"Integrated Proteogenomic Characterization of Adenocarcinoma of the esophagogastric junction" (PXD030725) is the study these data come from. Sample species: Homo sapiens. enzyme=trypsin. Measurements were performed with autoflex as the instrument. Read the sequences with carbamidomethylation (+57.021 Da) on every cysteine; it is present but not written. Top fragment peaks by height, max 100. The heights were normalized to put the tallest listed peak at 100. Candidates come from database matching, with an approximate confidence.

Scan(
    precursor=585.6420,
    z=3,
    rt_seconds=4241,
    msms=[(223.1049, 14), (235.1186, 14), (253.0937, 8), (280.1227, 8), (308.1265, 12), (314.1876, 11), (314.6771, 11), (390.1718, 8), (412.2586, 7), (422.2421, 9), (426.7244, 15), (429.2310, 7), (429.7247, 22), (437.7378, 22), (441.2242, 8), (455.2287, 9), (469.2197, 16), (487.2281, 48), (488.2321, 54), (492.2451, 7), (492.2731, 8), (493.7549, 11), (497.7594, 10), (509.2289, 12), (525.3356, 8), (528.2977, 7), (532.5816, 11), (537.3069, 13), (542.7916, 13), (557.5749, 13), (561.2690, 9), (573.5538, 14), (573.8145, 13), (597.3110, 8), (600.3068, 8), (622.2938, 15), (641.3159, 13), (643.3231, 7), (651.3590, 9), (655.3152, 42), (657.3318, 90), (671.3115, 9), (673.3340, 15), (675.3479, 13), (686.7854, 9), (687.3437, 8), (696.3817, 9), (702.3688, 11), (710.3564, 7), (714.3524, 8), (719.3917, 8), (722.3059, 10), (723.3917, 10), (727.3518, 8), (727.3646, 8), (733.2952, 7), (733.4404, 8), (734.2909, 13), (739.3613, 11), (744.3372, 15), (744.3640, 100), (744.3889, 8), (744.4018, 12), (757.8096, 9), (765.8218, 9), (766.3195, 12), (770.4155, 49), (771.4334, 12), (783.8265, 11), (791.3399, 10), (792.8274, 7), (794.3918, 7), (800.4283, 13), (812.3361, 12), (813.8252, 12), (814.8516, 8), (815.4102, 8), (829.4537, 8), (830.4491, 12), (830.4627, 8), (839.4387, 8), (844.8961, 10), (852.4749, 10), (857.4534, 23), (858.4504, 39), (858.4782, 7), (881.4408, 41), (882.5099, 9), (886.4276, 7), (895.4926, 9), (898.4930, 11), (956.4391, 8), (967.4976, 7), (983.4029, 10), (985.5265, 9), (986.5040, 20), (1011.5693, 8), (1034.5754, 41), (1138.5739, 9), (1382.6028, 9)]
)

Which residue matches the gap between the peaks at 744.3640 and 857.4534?
The gap is 113.0894, which matches leucine or isoleucine (L/I), residue mass 113.0841.

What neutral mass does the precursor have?
1753.904 Da. Working: subtract the proton mass 1.00728 from the m/z, then multiply by 3.

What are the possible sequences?
TSHFTVALQLGIPHSF, 99%

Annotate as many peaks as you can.
390.1718: y3 +HSF
487.2281: y4 +P
600.3068: y5 +I
657.3318: y6 +G
770.4155: y7 +L
898.4930: y8 +Q
1011.5693: y9 +L
673.3340: b6
744.3640: b7 +A
857.4534: b8 +L
429.2310: b8^2
985.5265: b9 +Q
469.2197: y4-H2O
881.4408: y8-NH3
441.2242: y8-NH3^2
655.3152: b6-H2O
839.4387: b8-H2O
967.4976: b9-H2O
1138.5739: b11-NH3
829.4537: a8

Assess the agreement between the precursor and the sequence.
A theoretical m/z of 585.6457 puts the error at -6.3 ppm.

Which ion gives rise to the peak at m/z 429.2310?
The signal at m/z 429.2310 corresponds to b8^2, namely the first 8 residues (TSHFTVAL), charge 2+.

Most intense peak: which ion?
The annotation at m/z 744.3640 is b7, which stands for the first 7 residues (TSHFTVA), charge 1+.

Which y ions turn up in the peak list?
y3, y4, y5, y6, y7, y8 and y9.